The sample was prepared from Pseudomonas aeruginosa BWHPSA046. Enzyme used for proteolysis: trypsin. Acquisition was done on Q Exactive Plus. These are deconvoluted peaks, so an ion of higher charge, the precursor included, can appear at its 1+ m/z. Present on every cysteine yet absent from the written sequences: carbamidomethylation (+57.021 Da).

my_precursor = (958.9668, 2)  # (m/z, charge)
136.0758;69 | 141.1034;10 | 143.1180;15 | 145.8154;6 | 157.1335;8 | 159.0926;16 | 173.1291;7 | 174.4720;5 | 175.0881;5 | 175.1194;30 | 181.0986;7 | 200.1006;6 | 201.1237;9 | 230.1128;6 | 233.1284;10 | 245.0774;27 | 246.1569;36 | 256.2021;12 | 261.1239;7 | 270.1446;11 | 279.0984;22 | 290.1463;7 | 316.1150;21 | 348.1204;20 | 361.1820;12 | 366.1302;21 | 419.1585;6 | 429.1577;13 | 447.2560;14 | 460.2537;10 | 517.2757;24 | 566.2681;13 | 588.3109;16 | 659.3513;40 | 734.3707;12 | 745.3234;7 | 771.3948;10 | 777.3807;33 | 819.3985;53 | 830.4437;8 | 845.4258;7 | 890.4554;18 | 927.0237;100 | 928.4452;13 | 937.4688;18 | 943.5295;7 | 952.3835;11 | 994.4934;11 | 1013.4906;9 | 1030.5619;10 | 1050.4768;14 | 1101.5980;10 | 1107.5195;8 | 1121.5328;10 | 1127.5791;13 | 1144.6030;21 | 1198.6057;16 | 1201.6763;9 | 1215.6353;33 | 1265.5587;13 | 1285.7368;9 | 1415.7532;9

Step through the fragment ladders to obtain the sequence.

The precursor appears at m/z 958.9668 with charge 2+; its neutral mass is 1915.919 Da.

Beginning at water plus a proton (19.018), read the y ions from the C-terminus:
y1 175.1194: +156.1016 = R
y2 246.1569: +71.0375 = A
y3 361.1820: +115.0251 = D
y4 460.2537: +99.0717 = V
y5 517.2757: +57.0220 = G
y6 588.3109: +71.0352 = A
y7 659.3513: +71.0404 = A
y8 830.4437: +171.0924 = K(+43.01)
y9 943.5295: +113.0858 = L/I
y10 1030.5619: +87.0324 = S
y11 1144.6030: +114.0411 = N
y12 1215.6353: +71.0323 = A
y14 1415.7532: +200.1179 = a gap that may be L/I + S, or T + V (this step gives no order)
Intact peptide (MH+) less the final y ion: 501.17 = a gap, not read here

b series, N-terminal residue first, counted from a proton (1.007):
b2 245.0774: +244.0701 = a gap that may be D + E, or M(+15.99) + P (this step gives no order)
b3 316.1150: +71.0376 = A

Given the precursor mass, the b ion at 316.1150 and the y ion at 1415.7532 break bonds that are 186.07 apart: a gap that may be W, or A + D, or E + G (this step gives no order)

From these steps alone: {244.0701}A{186.07}{200.1179}ANSLK(+43.01)AAGVDAR. Any L could be I.

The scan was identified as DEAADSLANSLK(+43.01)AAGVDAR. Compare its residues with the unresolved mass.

244.0701 Da is DE, whose residues add up to 244.070.
186.07 Da is AD, whose residues add up to 186.064.
200.1179 Da is SL, whose residues add up to 200.116.
Whole peptide: calculated 1915.924 Da, measured 1915.919.

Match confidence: 0.90
Ions assigned:
| m/z | ion |
|---|---|
| 175.1194 | y1 +R |
| 246.1569 | y2 +A |
| 361.1820 | y3 +D |
| 460.2537 | y4 +V |
| 517.2757 | y5 +G |
| 588.3109 | y6 +A |
| 659.3513 | y7 +A |
| 830.4437 | y8 +K(+43.01) |
| 943.5295 | y9 +L |
| 1030.5619 | y10 +S |
| 1144.6030 | y11 +N |
| 1215.6353 | y12 +A |
| 1415.7532 | y14 +SL |
| 245.0774 | b2 +DE |
| 316.1150 | b3 +A |
| 1127.5791 | y11-NH3 |
| 1198.6057 | y12-NH3 |